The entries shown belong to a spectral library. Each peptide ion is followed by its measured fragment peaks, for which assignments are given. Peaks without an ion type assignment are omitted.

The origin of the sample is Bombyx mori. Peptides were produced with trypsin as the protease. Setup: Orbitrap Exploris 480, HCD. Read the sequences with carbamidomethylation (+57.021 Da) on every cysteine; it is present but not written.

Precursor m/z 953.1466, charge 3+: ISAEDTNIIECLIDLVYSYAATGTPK
- [201.124,19.9] <b2+>
- [244.166,46.6] <y2+>
- [342.203,14.0] <int(LID)>
- [345.214,19.5] <y3+>
- [403.165,14.1] <int(IEC)>
- [574.323,18.5] <y6+>
- [645.362,21.9] <y7+>
- [713.306,15.4] <b7-H2O+>
- [808.425,33.0] <y8+>
- [826.406,18.3] <b8-H2O+>
- [827.384,16.4] <b8-NH3+>
- [844.408,53.0] <b8+>
- [895.458,43.3] <y9+>
- [957.495,26.3] <b9+>
- [1040.499,19.3] <y10-H2O+>
- [1058.521,100.0] <y10+>
- [1086.546,16.3] <b10+>
- [1140.576,12.0] <y11-NH3+>
- [1157.590,37.8] <y11+>
- [1246.583,17.6] <b11+>
- [1359.656,12.9] <b12+>
- [1385.699,25.5] <y13+>
- [1587.752,17.0] <b14+>
Estimated confidence: 0.99

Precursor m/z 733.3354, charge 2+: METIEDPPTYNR
- [175.119,4.5] <y1+>
- [187.145,13.8] <int(TI-CO)>
- [197.129,2.2] <int(TI-H2O)>
- [213.088,2.3] <int(DP)>
- [215.139,7.5] <int(TI)>
- [231.098,1.5] <int(ET)>
- [233.096,9.6] <a2+>
- [243.134,1.7] <int(IE)>
- [261.091,18.2] <b2+>
- [326.172,1.7] <int(ETI-H2O)>
- [344.129,12.2] <b3-H2O+>
- [344.183,1.7] <int(ETI)>
- [358.163,1.3] <int(IED)>
- [362.139,15.5] <b3+>
- [374.194,6.1] <y6++>
- [447.230,1.5] <a4+>
- [452.229,1.5] <y3+>
- [459.211,1.8] <int(TIED)>
- [475.224,1.4] <b4+>
- [553.271,1.1] <y4+>
- [650.328,5.9] <y5+>
- [729.371,1.9] <y6-H2O+>
- [730.354,5.6] <y6-NH3+>
- [747.381,100.0] <y6+>
- [862.409,4.9] <y7+>
- [973.440,1.2] <y8-H2O+>
- [991.451,8.7] <y8+>
- [1104.539,3.5] <y9+>
- [1205.583,4.7] <y10+>
Estimated confidence: 0.99